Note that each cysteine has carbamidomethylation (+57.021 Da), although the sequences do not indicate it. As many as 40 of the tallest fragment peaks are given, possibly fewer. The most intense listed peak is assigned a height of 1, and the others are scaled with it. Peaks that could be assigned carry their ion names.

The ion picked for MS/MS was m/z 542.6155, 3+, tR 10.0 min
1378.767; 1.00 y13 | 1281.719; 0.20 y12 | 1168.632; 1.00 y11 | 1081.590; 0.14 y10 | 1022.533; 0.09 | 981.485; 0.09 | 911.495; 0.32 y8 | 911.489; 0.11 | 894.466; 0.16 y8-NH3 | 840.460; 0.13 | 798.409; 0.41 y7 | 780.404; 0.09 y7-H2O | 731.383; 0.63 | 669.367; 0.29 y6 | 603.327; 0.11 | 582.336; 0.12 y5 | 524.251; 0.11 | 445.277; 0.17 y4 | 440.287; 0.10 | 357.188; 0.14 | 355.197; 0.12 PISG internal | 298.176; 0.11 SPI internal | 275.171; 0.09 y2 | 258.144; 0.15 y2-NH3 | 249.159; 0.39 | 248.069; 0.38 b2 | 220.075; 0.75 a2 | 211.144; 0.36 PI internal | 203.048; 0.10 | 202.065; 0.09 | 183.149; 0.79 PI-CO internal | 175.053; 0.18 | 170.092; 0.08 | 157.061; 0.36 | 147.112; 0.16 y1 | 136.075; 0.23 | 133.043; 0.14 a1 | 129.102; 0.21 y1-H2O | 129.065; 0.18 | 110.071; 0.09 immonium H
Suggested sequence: CSPISGLLESHGIQK
Reliability: very high
Monoisotopic mass: 1624.8243 Da
Precursor mass error: +0.2 ppm
Bond coverage: 11 of 14
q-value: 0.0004
Order not shown by the fragments: C1-S2, G6-L7, G12-I13

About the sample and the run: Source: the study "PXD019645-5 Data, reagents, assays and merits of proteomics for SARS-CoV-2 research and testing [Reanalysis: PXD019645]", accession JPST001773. Protease for the digest: trypsin. Analysis was carried out on Orbitrap Fusion Lumos.